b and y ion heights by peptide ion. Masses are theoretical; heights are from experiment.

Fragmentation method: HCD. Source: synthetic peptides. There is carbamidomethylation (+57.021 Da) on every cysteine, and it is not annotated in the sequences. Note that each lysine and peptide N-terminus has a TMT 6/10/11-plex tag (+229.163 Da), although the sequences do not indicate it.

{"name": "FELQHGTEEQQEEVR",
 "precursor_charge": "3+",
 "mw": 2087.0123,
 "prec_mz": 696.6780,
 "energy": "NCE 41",
 "masses": [506.28,747.42,619.37,175.12,274.19,1204.54,377.24,788.39,917.43,1147.52,442.75,471.26,1046.47,403.23,660.33,532.27,650.82,586.30,884.48,1341.60,521.78,714.85],
 "heights": [100,75,64,38,32,30,21,14,14,14,11,11,11,9,9,7,5,4,4,4,3,2],
 "assignment": ["b2","b4","b3","y1","y2","y10","b1","y6","y7","y9","b5++","b6++","y8","y3","y5","y4","b9++","b8++","b5","y11","b7++","b10++"]}

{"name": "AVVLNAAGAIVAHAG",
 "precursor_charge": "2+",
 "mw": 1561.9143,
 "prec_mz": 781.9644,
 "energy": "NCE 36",
 "masses": [996.60,284.14,925.57,726.47,1109.69,301.21,499.34,400.28,797.51,1279.79,1208.76,868.55,612.43,355.17,708.93],
 "heights": [100,78,48,46,38,37,35,29,29,27,25,24,22,19,19],
 "assignment": ["b9","y3","b8","b5","b10","b1","b3","b2","b6","b12","b11","b7","b4","y4","b13++"]}

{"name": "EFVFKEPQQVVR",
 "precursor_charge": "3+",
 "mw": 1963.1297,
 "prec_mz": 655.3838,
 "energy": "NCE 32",
 "masses": [619.86,726.43,796.45,175.12,845.98,803.47,895.52,732.42,555.34,359.21,680.40,605.35,855.47,506.28,729.94,668.39,606.87,501.31,373.26,274.19],
 "heights": [100,53,44,42,42,32,32,22,20,16,13,11,10,9,8,6,5,4,3,2],
 "assignment": ["b6++","y6","b9++","y1","b10++","y11++","b11++","b8++","b5++","b1","y9++","b3","y7","b2","y10++","b7++","y8++","y4","y3","y2"]}

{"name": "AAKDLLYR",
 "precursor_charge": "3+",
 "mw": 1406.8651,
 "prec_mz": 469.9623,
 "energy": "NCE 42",
 "masses": [422.77,564.35,175.12,479.31,535.85,301.21,338.18,372.24,679.38,365.25,451.27,554.34,844.53],
 "heights": [100,33,32,24,9,8,6,5,5,4,4,3,2],
 "assignment": ["b4++","y4","y1","b5++","b6++","b1","y2","b2","y5","b3++","y3","y7++","b4"]}

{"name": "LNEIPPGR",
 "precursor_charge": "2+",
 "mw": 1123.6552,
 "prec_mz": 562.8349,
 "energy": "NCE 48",
 "masses": [586.34,426.25,175.12,457.30,343.25,539.33,329.19,699.42,232.14,782.42,668.37],
 "heights": [100,76,55,51,26,21,19,12,5,5,4],
 "assignment": ["b3","y4","y1","b2","b1","y5","y3","b4","y2","y7","y6"]}

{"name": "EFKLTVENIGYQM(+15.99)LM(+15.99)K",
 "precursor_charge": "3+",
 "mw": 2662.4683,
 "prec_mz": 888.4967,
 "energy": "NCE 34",
 "masses": [710.42,795.47,653.39,766.96,539.34,376.28,588.87,877.00,941.03,523.31,636.40,488.82,359.21,432.27,911.49,1014.55,1131.57,1305.78,1419.82,976.62,318.70,506.28,622.83,1077.67,1176.74,1532.91,392.22,456.25,537.78,1071.09,1589.93],
 "heights": [100,48,43,38,31,26,20,20,18,14,10,9,7,7,4,4,4,4,4,3,2,2,2,2,2,2,1,1,1,1,1],
 "assignment": ["b8++","b10++","b7++","b9++","b5++","y1","b6++","b11++","b12++","y2","y3","b4++","b1","b3++","y5","b13++","y7","b7","b8","b4","y3++","b2","y8++","b5","b6","b9","y4++","y5++","y6++","b14++","b10"]}

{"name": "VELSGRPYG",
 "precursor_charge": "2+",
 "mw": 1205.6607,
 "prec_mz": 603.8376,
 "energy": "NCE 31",
 "masses": [436.26,336.16,329.24,458.28,878.44,749.39,566.32,571.37,658.40,636.31,715.42,239.10,871.52,549.28,484.79],
 "heights": [100,46,27,26,26,18,15,15,13,9,9,5,5,4,2],
 "assignment": ["b6++","y3","b1","b2","y8","y7","b8++","b3","b4","y6","b5","y2","b6","y5","b7++"]}

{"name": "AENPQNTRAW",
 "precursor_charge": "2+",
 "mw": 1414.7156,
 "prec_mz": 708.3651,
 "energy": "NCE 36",
 "masses": [544.29,872.44,986.48,430.25,570.80,769.40,1115.52,301.21,883.45,533.28,984.49,205.10,606.32,647.33,276.13,641.35,432.24],
 "heights": [100,77,55,53,49,44,37,33,25,18,13,12,11,10,9,7,6],
 "assignment": ["b3","y7","y8","b2","b8++","b5","y9","b1","b6","y4","b7","y1","b9++","y5","y2","b4","y3"]}